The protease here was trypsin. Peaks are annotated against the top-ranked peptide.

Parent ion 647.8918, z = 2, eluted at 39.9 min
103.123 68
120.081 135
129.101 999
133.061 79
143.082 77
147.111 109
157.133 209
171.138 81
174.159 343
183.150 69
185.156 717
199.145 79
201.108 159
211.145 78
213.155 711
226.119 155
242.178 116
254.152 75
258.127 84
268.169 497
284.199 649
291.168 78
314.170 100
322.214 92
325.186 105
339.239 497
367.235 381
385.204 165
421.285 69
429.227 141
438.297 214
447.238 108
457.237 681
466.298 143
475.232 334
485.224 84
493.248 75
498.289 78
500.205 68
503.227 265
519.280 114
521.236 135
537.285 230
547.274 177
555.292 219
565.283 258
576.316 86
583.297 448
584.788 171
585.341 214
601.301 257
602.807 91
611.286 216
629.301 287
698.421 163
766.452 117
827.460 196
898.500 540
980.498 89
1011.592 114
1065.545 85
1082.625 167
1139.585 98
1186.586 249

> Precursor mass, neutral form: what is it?
1293.769 Da, from (m/z − 1.00728) × 2.

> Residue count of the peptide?
12 residues.

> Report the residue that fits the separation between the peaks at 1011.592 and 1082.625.
Gap: 71.033 | Match: alanine (A) | Residue mass: 71.037

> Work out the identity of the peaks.
133.06 (y1), 457.24 (y4), 585.34 (y5), 698.42 (y6), 827.46 (y7), 898.50 (y8), 1011.59 (y9), 1082.63 (y10), 284.20 (b3), 314.17 (int IAE), 325.19 (int PQV), 339.24 (int IKP)

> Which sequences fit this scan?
{"VLAIAEIKPQVN": "99%"}